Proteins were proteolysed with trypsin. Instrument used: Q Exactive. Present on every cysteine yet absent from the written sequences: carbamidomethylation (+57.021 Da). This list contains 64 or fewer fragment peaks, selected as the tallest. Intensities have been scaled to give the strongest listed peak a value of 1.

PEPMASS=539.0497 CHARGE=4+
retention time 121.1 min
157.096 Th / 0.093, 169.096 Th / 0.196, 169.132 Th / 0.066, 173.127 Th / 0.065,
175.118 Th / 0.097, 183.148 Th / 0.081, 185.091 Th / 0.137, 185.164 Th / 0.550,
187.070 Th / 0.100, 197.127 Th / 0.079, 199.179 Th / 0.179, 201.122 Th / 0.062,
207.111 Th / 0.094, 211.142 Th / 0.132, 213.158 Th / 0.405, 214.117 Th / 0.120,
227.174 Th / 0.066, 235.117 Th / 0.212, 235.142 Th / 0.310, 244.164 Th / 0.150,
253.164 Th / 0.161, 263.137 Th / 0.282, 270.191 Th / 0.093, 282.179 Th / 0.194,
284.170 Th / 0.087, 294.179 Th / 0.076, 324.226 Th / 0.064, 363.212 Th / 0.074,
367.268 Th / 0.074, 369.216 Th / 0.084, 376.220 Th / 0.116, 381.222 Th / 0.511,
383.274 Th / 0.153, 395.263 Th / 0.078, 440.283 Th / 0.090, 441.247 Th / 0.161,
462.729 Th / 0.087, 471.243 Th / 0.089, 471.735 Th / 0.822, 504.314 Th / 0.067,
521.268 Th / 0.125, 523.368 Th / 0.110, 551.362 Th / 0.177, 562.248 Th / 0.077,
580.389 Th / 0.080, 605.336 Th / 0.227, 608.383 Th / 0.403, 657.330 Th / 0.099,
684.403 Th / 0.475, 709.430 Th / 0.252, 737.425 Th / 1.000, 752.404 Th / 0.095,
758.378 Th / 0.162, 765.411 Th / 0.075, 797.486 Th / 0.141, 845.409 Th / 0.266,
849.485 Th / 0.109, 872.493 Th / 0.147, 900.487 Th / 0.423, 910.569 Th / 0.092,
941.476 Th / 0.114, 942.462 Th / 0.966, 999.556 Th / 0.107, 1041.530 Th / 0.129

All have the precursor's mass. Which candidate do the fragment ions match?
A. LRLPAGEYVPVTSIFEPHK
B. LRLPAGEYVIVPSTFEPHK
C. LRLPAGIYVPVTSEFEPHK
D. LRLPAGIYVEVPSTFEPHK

Chosen: B (LRLPAGEYVIVPSTFEPHK).

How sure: very high
Ions assigned:
- 737.425: b7
- 942.462: y8
- 471.735: y8 2+
- 185.164: int(VI-CO)
- 381.222: y3
- 900.487: b8
- 213.158: int(VI)
- 608.383: b6
- 235.142: int(YV-CO)
- 263.137: int(YV)
- 845.409: y7
- 709.430: a7
- 235.117: int(PH)
- 551.362: b5
- 758.378: y6
- 253.164: b2-NH3
- 383.274: b3
- 872.493: a8
- 185.091: int(PS)
- 211.142: int(LP)
- 1041.530: y9
- 521.268: y9 2+
- 376.220: int(YVI)
- 523.368: a5
- 999.556: b9
- 187.070: int(GE)
- 657.330: y5
- 157.096: int(PS-CO)
- 270.191: b2
- 462.729: y8-H2O 2+
- 284.170: y2
- 369.216: b7 2+
- 183.148: int(LP-CO)
- 580.389: a6
- 197.127: int(VP)
- 562.248: int(PSTFE)
- 363.212: y3-H2O
- 169.132: int(VP-CO)
Likely interfering peptide: APLLPFPVPK (2+, m/z 539.84): b2 169.096, y2 244.164, b3 282.179, b4 395.263, y4 440.283, y6 684.403, y7 797.486, y8 910.569